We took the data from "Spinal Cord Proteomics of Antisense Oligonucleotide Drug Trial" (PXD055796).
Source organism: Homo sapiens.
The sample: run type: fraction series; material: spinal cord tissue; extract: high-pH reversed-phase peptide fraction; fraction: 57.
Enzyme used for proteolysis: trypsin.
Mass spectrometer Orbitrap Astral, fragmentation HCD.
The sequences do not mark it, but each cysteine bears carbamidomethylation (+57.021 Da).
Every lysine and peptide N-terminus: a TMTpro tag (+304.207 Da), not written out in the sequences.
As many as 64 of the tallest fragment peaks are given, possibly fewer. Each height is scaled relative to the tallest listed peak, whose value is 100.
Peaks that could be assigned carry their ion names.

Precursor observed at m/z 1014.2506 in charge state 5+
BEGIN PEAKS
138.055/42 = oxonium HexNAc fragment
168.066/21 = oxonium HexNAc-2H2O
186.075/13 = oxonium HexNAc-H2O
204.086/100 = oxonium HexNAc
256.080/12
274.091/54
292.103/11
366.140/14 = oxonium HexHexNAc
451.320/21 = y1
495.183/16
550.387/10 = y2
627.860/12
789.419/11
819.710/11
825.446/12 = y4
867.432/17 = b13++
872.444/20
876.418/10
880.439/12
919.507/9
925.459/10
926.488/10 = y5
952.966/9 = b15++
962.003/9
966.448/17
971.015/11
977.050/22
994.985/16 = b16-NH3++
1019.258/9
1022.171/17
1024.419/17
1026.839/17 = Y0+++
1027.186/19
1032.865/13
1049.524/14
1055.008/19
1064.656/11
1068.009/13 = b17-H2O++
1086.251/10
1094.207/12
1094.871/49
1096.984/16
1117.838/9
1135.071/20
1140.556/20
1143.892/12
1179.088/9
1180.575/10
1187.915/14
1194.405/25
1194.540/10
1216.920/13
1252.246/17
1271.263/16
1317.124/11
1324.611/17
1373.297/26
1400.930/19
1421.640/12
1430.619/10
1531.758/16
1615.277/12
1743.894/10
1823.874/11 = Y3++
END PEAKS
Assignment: DGSIVIHNLDYSDNGTFTCDVK, glycosylated (about 1988 Da of glycan, composition uncertain), taking the precursor as the M+1 isotope peak - high, 90%
Measured neutral mass: 5066.217 Da